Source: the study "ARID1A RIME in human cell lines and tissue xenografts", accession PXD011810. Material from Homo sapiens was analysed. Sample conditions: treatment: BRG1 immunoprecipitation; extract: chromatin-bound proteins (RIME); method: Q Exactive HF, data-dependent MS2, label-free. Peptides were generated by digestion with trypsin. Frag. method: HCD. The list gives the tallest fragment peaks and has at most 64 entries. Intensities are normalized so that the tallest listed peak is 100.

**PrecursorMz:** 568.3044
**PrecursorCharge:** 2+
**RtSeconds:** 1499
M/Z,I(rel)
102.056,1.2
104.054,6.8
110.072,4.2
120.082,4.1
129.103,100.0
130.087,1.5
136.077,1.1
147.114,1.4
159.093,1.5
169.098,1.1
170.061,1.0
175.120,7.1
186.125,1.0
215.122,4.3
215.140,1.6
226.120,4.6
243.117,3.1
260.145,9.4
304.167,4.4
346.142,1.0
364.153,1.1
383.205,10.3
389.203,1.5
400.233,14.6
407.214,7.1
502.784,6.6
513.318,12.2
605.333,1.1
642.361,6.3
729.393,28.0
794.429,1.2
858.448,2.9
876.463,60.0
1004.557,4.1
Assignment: MKFSEIPQR
Reliability: 0.99
Alternatives: -
Mods: none
Formula: C50H82N14O14S
Theoretical neutral mass: 1134.5856 Da
Bond coverage: 7 of 8
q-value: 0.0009
Protein: SWI/SNF-related matrix-associated actin-dependent regulator of chromatin subfamily D member 1 (SMARCD1, Q96GM5)
Residues: 352-360
Taxon: Homo sapiens
Precursor neutral mass: 1134.594 Da
Ions assigned: Imm-E = 102.056; Imm-M = 104.054; Imm-F = 120.082; y(1) = 175.120; int(PQ) = 226.120; b(2)-17 = 243.117; b(2) = 260.145; int(FSE-18) = 346.142; int(FSE) = 364.153; y(3)-17 = 383.205; b(3)-18 = 389.203; y(3) = 400.233; b(3) = 407.214; y(8)^2 = 502.784; y(4) = 513.318; y(5) = 642.361; y(6) = 729.393; y(7)-18 = 858.448; y(7) = 876.463; y(8) = 1004.557